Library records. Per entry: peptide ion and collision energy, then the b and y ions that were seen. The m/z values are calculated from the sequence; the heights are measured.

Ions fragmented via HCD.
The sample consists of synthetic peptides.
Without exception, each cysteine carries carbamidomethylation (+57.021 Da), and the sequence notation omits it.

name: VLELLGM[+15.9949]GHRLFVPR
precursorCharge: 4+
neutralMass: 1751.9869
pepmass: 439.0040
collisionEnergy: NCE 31
m_z: [175.119,213.160,272.172,342.202,371.240,376.875,394.250,395.882,412.569,433.577,462.780,471.271,491.291,514.285,518.309,564.808,593.319,631.393,649.861,706.403,770.924,772.427]
i: [0.050,0.200,0.070,0.050,0.030,0.020,0.070,0.100,0.050,0.140,0.080,0.060,0.310,0.020,0.040,0.100,1.000,0.050,0.770,0.320,0.110,0.020]
label: ["y(1)","b(2)","y(2)","b(3)","y(3)","y(9) 3+","y(6) 2+","y(10) 3+","b(11) 3+","y(11) 3+","y(7) 2+","y(12) 3+","y(8) 2+","y(13) 3+","y(4)","y(9) 2+","y(10) 2+","y(5)","y(11) 2+","y(12) 2+","y(13) 2+","b(7)"]

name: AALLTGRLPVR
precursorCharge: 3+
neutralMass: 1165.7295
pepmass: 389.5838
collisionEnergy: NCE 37
m_z: [143.081,175.119,256.166,274.187,349.227,371.240,399.751,447.282,456.293,484.324,512.835,548.353]
i: [0.310,1.000,0.040,0.040,0.130,0.330,0.590,0.100,0.800,0.300,0.660,0.300]
label: ["b(2)","y(1)","b(3)","y(2)","y(6) 2+","y(3)","y(7) 2+","b(9) 2+","y(8) 2+","y(4)","y(9) 2+","y(10) 2+"]

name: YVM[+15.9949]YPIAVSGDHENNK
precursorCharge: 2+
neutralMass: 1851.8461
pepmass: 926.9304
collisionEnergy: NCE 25
m_z: [147.113,261.156,263.139,375.199,410.174,504.241,573.238,592.289,640.815,641.300,670.291,722.347,756.327,783.375,795.865,796.856,813.349,845.399,853.878,854.412,900.381,953.480,999.449,1040.512,1070.486,1183.570,1280.623,1349.620,1443.686,1478.662,1590.722,1592.705]
i: [0.020,0.040,0.090,0.060,0.920,0.050,0.280,0.030,0.170,0.190,0.050,0.110,0.010,0.070,0.350,0.110,0.110,0.050,0.020,0.090,0.380,0.110,0.180,0.020,0.240,0.070,1.000,0.010,0.240,0.020,0.030,0.020]
label: ["y(1)","y(2)","b(2)","y(3)","b(3)","y(4)","b(4)","y(11) 2+","y(12) 2+","y(5)","b(5)","y(13) 2+","y(6)","b(6)","y(14) 2+","b(14) 2+","y(7)","y(15) 2+","b(15) 2+","b(7)","y(8)","b(8)","y(9)","b(9)","y(10)","y(11)","y(12)","b(12)","y(13)","b(13)","y(14)","b(14)"]

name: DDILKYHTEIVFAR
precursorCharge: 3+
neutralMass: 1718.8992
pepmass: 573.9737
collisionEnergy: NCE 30
m_z: [175.119,231.061,246.156,344.145,393.224,443.227,457.229,486.767,492.293,493.751,558.272,568.298,605.377,614.814,632.346,688.888,734.420,745.430,748.388,835.467,885.446,972.526,1135.589]
i: [0.090,0.300,0.060,0.290,0.230,0.180,0.080,0.140,0.360,0.110,0.280,1.000,0.400,0.050,0.450,0.740,0.380,0.200,0.060,0.290,0.100,0.120,0.090]
label: ["y(1)","b(2)","y(2)","b(3)","y(3)","b(7) 2+","b(4)","y(8) 2+","y(4)","b(8) 2+","b(9) 2+","y(9) 2+","y(5)","b(10) 2+","y(10) 2+","y(11) 2+","y(6)","y(12) 2+","b(6)","y(7)","b(7)","y(8)","y(9)"]

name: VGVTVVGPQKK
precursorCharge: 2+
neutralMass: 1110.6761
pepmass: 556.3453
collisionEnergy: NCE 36
m_z: [147.113,157.097,256.166,275.208,328.708,357.213,378.242,403.266,428.766,456.282,478.300,500.319,506.811,557.341,656.409,755.477,856.525,955.594,1012.615]
i: [0.060,0.220,0.160,0.160,0.040,0.280,0.040,0.020,0.150,0.090,0.040,0.300,0.080,0.910,1.000,0.450,0.710,0.060,0.180]
label: ["y(1)","b(2)","b(3)","y(2)","y(6) 2+","b(4)","y(7) 2+","y(3)","y(8) 2+","b(5)","y(9) 2+","y(4)","y(10) 2+","y(5)","y(6)","y(7)","y(8)","y(9)","y(10)"]

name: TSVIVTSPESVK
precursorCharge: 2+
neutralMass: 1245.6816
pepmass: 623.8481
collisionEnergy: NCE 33
m_z: [147.113,189.087,246.181,288.155,333.213,401.239,462.256,500.308,559.309,646.341,747.388,846.457,959.541,1058.609]
i: [0.048,0.265,0.036,0.446,0.157,0.217,0.024,0.036,0.578,0.337,0.879,1.000,0.650,0.084]
label: ["y(1)","b(2)","y(2)","b(3)","y(3)","b(4)","y(4)","b(5)","y(5)","y(6)","y(7)","y(8)","y(9)","y(10)"]

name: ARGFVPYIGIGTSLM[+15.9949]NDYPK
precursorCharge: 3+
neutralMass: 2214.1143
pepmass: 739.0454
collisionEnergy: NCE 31
m_z: [147.113,244.166,314.682,396.214,407.229,432.235,448.713,452.756,481.266,492.229,522.256,531.304,537.808,566.319,616.843,627.805,636.299,656.316,783.334,791.420,896.418,904.504,961.525,983.450,1074.609,1084.498,1131.631,1141.519,1254.604,1311.625,1424.709]
i: [0.100,0.470,0.290,0.060,0.150,0.070,0.030,0.070,0.210,0.030,0.030,0.470,0.040,0.030,0.030,0.030,0.100,0.020,0.210,0.930,0.140,0.350,1.000,0.190,0.120,0.130,0.070,0.370,0.040,0.110,0.020]
label: ["y(1)","y(2)","b(6) 2+","b(7) 2+","y(3)","b(4)","y(7) 2+","b(8) 2+","b(9) 2+","y(8) 2+","y(4)","b(5)","b(10) 2+","b(11) 2+","b(12) 2+","y(11) 2+","y(5)","y(12) 2+","y(6)","b(7)","y(7)","b(8)","b(9)","y(8)","b(10)","y(9)","b(11)","y(10)","y(11)","y(12)","y(13)"]

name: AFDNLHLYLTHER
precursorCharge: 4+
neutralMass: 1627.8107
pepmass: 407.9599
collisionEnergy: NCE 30
m_z: [175.119,219.113,221.114,271.638,304.162,356.858,394.552,409.711,432.567,441.220,466.253,470.909,519.932,534.783,542.268,591.325,648.346,655.352,705.860,818.416,931.500,1068.558]
i: [0.350,0.130,0.290,0.200,0.300,0.150,0.100,0.100,0.040,0.670,0.120,0.300,0.050,0.690,1.000,0.090,0.120,0.550,0.380,0.940,0.580,0.100]
label: ["y(1)","b(2)","y(3) 2+","y(4) 2+","y(2)","y(8) 3+","y(9) 3+","y(6) 2+","y(10) 3+","y(3)","y(7) 2+","y(11) 3+","y(12) 3+","y(8) 2+","y(4)","y(9) 2+","y(10) 2+","y(5)","y(11) 2+","y(6)","y(7)","y(8)"]

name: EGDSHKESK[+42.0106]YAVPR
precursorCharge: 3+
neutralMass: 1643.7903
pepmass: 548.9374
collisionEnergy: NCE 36
m_z: [175.119,187.071,272.172,303.174,371.240,388.227,442.277,520.736,526.189,560.311,605.341,628.841,654.284,672.357,729.870,758.381,775.446,783.327,862.478,870.359,991.521,1040.464,1119.616]
i: [0.140,0.020,0.420,0.020,0.280,0.020,1.000,0.020,0.030,0.110,0.990,0.120,0.030,0.060,0.030,0.070,0.080,0.020,0.150,0.050,0.170,0.010,0.090]
label: ["y(1)","b(2)","y(2)","y(5) 2+","y(3)","y(6) 2+","y(4)","b(9) 2+","b(5)","y(9) 2+","y(5)","y(10) 2+","b(6)","y(11) 2+","y(12) 2+","y(13) 2+","y(6)","b(7)","y(7)","b(8)","y(8)","b(9)","y(9)"]

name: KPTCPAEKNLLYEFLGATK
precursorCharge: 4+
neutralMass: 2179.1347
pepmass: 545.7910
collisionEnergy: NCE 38
m_z: [147.113,226.155,245.155,248.160,319.198,327.203,376.219,456.734,487.233,489.303,513.755,570.298,621.322,626.840,636.372,655.323,708.371,765.414,772.893,784.366,912.461,928.477,1026.504,1139.588]
i: [0.260,0.260,0.040,0.380,0.160,0.040,1.000,0.060,0.260,0.510,0.290,0.470,0.040,0.230,0.560,0.120,0.080,0.340,0.050,0.300,0.230,0.280,0.040,0.050]
label: ["y(1)","b(2)","y(5) 2+","y(2)","y(3)","b(3)","y(4)","b(8) 2+","b(4)","y(5)","b(9) 2+","b(10) 2+","b(16) 3+","b(11) 2+","y(6)","b(6)","b(12) 2+","y(7)","b(13) 2+","b(7)","b(8)","y(8)","b(9)","b(10)"]